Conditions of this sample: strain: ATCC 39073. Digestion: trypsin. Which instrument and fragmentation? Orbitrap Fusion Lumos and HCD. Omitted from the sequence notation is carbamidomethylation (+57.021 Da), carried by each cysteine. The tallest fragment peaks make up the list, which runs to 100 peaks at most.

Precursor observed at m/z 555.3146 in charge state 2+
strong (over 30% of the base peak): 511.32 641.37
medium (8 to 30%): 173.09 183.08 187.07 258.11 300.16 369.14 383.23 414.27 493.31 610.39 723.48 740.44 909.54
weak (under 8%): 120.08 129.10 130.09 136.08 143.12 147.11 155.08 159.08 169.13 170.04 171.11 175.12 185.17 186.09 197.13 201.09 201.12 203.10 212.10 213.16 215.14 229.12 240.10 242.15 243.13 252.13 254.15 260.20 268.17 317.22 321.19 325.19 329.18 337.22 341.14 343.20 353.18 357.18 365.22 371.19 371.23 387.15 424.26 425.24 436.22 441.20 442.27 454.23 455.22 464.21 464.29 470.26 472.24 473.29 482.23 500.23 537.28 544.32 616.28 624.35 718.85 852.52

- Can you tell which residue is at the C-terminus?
  Lysine, symbol K.

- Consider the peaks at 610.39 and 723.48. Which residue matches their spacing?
  The gap is 113.09, which matches leucine or isoleucine (L/I), residue mass 113.08.

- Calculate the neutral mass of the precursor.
  It comes to 1108.615 Da, via (m/z − 1.00728) × 2.

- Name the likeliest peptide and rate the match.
  1. EAGELVPPGLK: very high, 99%

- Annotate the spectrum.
  y1-H2O	129.10
y1-NH3	130.09
internal-GL-CO	143.12
y1	147.11
internal-PG	155.08
internal-GE-CO	159.08
internal-VP-CO	169.13
internal-GL	171.11
a2	173.09
b2-H2O	183.08
internal-LV-CO	185.17
internal-GE	187.07
internal-VP	197.13
b2	201.09
internal-LV	213.16
internal-EL-CO	215.14
b3-H2O	240.10
internal-EL	243.13
internal-PPG	252.13
b3	258.11
y2	260.20
internal-PGL	268.17
internal-GEL	300.16
y3	317.22
internal-PPGL	365.22
b4-H2O	369.14
internal-AGEL	371.19
b4	387.15
y4	414.27
a5	472.24
b5-H2O	482.23
b5	500.23
y5	511.32
y6	610.39
y7	723.48
y8	852.52
y9	909.54

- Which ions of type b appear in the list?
  b2, b3, b4 and b5.

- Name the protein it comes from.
  Isoleucine--tRNA ligase (ileS, Q2RK59), residues 500 to 510; the same sequence is also encoded elsewhere (other genes: 1).

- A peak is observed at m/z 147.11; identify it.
  You are looking at y1 at m/z 147.11, which corresponds to the last residue (K), charge 1+.

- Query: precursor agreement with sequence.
  A theoretical m/z of 555.3137 puts the error at +1.6 ppm.